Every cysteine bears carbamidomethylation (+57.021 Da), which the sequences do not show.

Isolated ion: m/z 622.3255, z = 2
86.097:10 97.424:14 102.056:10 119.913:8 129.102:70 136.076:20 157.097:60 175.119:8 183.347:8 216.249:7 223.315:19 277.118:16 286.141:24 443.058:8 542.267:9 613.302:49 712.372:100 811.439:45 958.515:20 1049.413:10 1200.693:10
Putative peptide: GVEFVVATEHR (confident)
Chemical formula: C55H86N16O17 | Matched intensity: 78% | Bonds covered: 7 of 10 | Organism: Nitrososphaera viennensis | Neutral mass: 1242.636 Da | Order not fixed by the main ion series: G1-V2, T8-H10
Fragment ions: 712.372 (y6), 129.102 (a2), 157.097 (b2), 613.302 (y5), 811.439 (y7), 286.141 (b3), 958.515 (y8), 277.118 (int EF), 102.056 (immonium E), 542.267 (y4), 175.119 (y1)

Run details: Material from Nitrososphaera viennensis EN76 was analysed. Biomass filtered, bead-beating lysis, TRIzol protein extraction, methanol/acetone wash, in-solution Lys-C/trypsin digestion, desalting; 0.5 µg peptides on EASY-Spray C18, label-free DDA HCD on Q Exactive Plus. Experimental condition: strain: EN76; material: cells; treatment: copper limitation (TETA chelator); time: 13 days; extract: TRIzol protein extract. For digestion, trypsin was used. Spectrometer: Q Exactive Plus. Note that fragments of known charge are reported as if singly charged.